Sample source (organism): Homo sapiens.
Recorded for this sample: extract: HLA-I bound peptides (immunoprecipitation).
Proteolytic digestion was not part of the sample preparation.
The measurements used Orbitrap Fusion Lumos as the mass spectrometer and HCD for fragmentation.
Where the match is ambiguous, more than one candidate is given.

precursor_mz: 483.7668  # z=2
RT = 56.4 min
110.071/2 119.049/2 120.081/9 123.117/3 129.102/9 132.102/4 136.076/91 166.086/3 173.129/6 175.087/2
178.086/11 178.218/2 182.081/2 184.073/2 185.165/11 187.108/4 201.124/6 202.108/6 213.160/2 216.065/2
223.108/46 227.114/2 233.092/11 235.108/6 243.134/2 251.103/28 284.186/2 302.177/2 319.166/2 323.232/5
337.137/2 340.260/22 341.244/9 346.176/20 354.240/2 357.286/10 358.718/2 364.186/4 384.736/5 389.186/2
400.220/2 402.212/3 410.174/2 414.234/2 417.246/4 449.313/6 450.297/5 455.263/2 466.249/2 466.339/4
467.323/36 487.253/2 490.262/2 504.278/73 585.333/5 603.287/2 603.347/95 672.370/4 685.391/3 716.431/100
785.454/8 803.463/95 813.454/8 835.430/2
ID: YSLVSREL [0.99]
Mods: none; Intensity explained: 75%; Bonds covered: 6 of 7; Protein's organism: Homo sapiens; Residues the ladder does not order: R6-E7
Annotated peaks: y6 at 716.431 | y7 at 803.463 | y5 at 603.347 | imm(Y) at 136.076 | y4 at 504.278 | a2 at 223.108 | b2 at 251.103 | b3-H2O at 346.176 | internal-LV-CO at 185.165 | b2-H2O at 233.092 | y7-H2O at 785.454 | internal-SL-CO at 173.129 | internal-SL at 201.124 | y5-H2O at 585.333 | y3 at 417.246 | b3 at 364.186 | internal-VS at 187.108 | y1 at 132.102 | y2-H2O at 243.134 | y4-NH3 at 487.253 | internal-LV at 213.160 | y3-NH3 at 400.220 | y6++ at 358.718 | b7 at 835.430 | y5++ at 302.177